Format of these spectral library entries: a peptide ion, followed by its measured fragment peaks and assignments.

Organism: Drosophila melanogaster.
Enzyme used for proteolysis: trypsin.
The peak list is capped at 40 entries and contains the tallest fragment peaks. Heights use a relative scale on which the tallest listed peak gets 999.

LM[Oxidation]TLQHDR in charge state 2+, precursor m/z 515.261
110.071 704 H immonium; 111.055 271; 129.102 999;
130.087 345; 136.076 97; 147.113 475;
175.120 486 y(1); 180.102 440; 181.109 215;
187.072 116; 204.135 139; 209.104 440;
230.152 125; 234.145 103; 240.135 102;
242.151 95; 244.166 290; 248.161 405;
256.203 113; 257.162 96; 303.205 105;
316.116 105; 319.154 173; 337.160 149;
357.215 115; 361.247 181; 373.210 247;
427.208 130 y(3); 450.216 97; 483.263 155 prec-CH4SO++;
498.305 98; 534.224 313; 542.222 188;
555.263 148 y(4); 644.362 145; 668.354 153 y(5);
725.361 99; 738.335 384; 769.398 560 y(6);
933.455 99
Posterior probability: 0.99

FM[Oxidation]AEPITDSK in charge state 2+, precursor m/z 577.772
110.072 112; 120.082 200 F immonium; 129.103 156 y(1)-H2O;
130.088 65 y(1)-NH3; 136.077 73; 147.114 102 y(1);
180.102 82; 183.151 69; 195.090 80;
201.125 62; 214.088 446; 231.115 85 b(2)-CH4SO;
234.147 158 y(2); 240.124 49; 270.134 87;
289.048 216; 295.115 134 b(2); 311.030 223;
331.096 999; 349.176 49 y(3); 355.074 107;
366.152 51 b(3); 396.229 48; 408.033 47;
427.225 91 internal PITD; 450.227 132 y(4); 480.191 69;
495.205 178; 569.261 46 prec-NH3++; 642.345 60 y(6)-H2O;
660.366 310 y(6); 710.410 53; 777.361 123;
789.408 62 y(7); 839.471 50; 840.367 46;
841.360 52; 860.450 266 y(8); 973.513 46;
1142.672 52
Posterior probability: 0.99

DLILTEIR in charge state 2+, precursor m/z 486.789
110.072 95; 120.081 303; 129.102 102;
133.086 658; 136.076 121; 141.091 67;
143.107 439; 147.113 105; 158.093 77 y(1)-NH3;
169.134 982; 170.119 76; 171.149 68;
175.120 219 y(1); 177.113 191; 181.507 211;
197.129 562; 199.182 127; 201.124 799 a(2);
215.141 65; 227.059 107; 227.177 85;
229.119 322 b(2); 243.135 143; 244.093 75;
245.071 464; 258.109 78; 263.081 208;
288.205 203 y(2); 314.692 131; 315.194 132;
327.201 100; 373.192 999; 518.298 384 y(4);
531.329 206; 616.296 78; 628.381 794;
631.380 734 y(5); 733.412 102; 744.465 342 y(6);
775.451 458
Posterior probability: 0.99

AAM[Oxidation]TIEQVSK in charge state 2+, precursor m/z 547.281
110.072 238; 115.088 161 a(2); 120.082 209;
129.104 409 y(1)-H2O; 136.077 269; 143.083 228 b(2);
147.115 266 y(1); 171.079 126; 175.121 308;
189.089 161; 201.125 188; 215.141 128;
216.137 125 y(2)-H2O; 217.085 209; 234.148 821 y(2);
237.084 370; 289.049 519; 290.122 150 b(3);
296.200 118; 305.167 136; 331.073 999;
333.219 153 y(3); 347.233 238; 373.155 133 b(4)-H2O;
388.235 152; 401.247 119; 434.264 155;
435.249 117; 444.253 190 y(4)-NH3; 457.258 700;
458.683 159; 461.275 119 y(4); 467.248 124 y(8)-H2O++;
529.343 205; 590.323 494 y(5); 703.406 446 y(6);
778.388 121; 804.456 567 y(7); 916.354 333;
934.374 120
Posterior probability: 0.99